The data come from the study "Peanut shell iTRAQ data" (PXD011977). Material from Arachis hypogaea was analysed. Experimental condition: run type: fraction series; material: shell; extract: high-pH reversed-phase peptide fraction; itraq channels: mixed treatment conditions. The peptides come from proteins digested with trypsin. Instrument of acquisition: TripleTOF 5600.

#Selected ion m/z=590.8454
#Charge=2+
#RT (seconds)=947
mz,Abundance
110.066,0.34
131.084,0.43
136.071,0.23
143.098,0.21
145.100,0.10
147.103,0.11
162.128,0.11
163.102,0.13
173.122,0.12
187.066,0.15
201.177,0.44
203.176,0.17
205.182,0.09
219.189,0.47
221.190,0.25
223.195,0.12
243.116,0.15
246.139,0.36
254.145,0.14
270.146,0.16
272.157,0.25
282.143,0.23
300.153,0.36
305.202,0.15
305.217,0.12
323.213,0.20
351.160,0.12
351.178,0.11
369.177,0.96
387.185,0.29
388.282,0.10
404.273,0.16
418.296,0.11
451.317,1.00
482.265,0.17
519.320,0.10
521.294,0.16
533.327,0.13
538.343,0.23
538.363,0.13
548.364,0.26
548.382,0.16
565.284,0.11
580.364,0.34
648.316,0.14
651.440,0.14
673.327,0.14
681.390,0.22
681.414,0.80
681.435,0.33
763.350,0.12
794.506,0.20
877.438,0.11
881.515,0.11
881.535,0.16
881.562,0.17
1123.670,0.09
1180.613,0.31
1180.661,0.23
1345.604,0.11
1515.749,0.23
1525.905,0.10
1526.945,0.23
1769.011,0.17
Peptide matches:
1. [Acetyl]-GSLSITEK[iTRAQ8plex] (almost certain, 99%)
Monoisotopic mass: 1179.6654 Da
Bonds covered: 5 of 7
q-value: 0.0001
Ions assigned:
* 272.157 = a3
* 282.143 = b3-H2O
* 300.153 = b3
* 369.177 = b4-H2O
* 387.185 = b4
* 451.317 = y1
* 482.265 = b5-H2O
* 580.364 = y2
* 681.414 = y3
* 794.506 = y4
* 881.515 = y5